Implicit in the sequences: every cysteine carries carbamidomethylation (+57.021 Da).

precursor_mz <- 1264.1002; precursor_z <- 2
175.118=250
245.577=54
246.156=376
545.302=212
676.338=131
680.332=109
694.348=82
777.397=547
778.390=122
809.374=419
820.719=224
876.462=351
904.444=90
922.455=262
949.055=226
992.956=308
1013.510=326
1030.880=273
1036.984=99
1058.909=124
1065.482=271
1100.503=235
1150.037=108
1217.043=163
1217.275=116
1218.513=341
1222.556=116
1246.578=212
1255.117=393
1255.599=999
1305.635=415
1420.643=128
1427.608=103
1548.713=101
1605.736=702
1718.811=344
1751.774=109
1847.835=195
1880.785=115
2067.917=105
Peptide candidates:
1. EVVAGSHELGQDYEHVTMLQER	confident
Chemical formula: C107H167N31O38S; Calculated mass: 2526.1809 Da; Mass error: +2.0 ppm; Intensity explained: 68%; Cleavages seen: 15 of 21; Measured neutral mass: 2526.186 Da
Annotation:
175.118: y1
545.302: y4
676.338: y5
680.332: b7
777.397: y6
809.374: b8
876.462: y7
904.444: b9-H2O
922.455: b9
992.956: y16^2
1013.510: y8
1100.503: y19^2
1150.037: y20^2
1222.556: b12
1255.117: precursor-H2O^2
1255.599: precursor-NH3^2
1305.635: y10
1420.643: y11
1548.713: y12
1605.736: y13
1718.811: y14
1847.835: y15

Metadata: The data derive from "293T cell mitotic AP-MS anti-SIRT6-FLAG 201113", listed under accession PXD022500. Material from Homo sapiens was analysed. Experimental condition: strain: HEK293T; material: cells; treatment: paclitaxel (mitotic arrest); time: mitosis; medium: DMEM with 10% fetal bovine serum; extract: anti-FLAG immunoprecipitation, in-gel digest. Proteins were cut into peptides with trypsin. Instrument: Q Exactive HF (fragmentation by HCD).